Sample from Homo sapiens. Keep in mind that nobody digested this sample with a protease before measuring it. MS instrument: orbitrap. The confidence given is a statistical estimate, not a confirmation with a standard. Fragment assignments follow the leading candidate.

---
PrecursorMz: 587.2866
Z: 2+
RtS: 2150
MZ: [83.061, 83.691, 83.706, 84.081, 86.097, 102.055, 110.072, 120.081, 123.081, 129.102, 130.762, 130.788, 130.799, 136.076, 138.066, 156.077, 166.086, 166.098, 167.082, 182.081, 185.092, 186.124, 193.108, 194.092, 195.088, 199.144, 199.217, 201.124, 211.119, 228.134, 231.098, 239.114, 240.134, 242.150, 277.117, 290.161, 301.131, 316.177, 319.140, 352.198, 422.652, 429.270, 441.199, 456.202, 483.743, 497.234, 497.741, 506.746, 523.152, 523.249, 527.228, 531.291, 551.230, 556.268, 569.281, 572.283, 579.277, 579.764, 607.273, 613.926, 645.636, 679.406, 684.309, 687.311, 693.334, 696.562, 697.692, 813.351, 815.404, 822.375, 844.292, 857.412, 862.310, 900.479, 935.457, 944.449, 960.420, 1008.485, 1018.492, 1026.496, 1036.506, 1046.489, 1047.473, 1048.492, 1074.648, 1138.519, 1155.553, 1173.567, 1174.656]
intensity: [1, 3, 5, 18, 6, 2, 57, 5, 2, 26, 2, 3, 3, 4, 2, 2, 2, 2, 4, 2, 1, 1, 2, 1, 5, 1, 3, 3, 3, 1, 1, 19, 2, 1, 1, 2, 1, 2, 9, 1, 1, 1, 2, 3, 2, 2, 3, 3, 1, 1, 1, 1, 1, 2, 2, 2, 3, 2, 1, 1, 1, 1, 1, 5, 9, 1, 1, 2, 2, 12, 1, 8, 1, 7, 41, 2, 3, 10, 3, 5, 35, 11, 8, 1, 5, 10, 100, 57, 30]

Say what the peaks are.
86.097 [Imm-L/I], 102.055 [Imm-E], 110.072 [Imm-H], 120.081 [Imm-F], 166.086 [y1], 211.119 [a2], 239.114 [b2], 277.117 [y2-18], 352.198 [b3], 693.334 [y5], 822.375 [y6], 935.457 [y7], 1008.485 [b8], 1018.492 [y8-18], 1036.506 [y8], 1173.567 [prec]

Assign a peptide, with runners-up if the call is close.
HTLENQREF
Match probability: 0.99
Likely interfering peptide: ETEKDFSRY/2 at m/z 587.77, with 182.081 [y1], 231.098 [b2], 572.283 [y4], 687.311 [y5], 815.404 [y6], 944.449 [y7]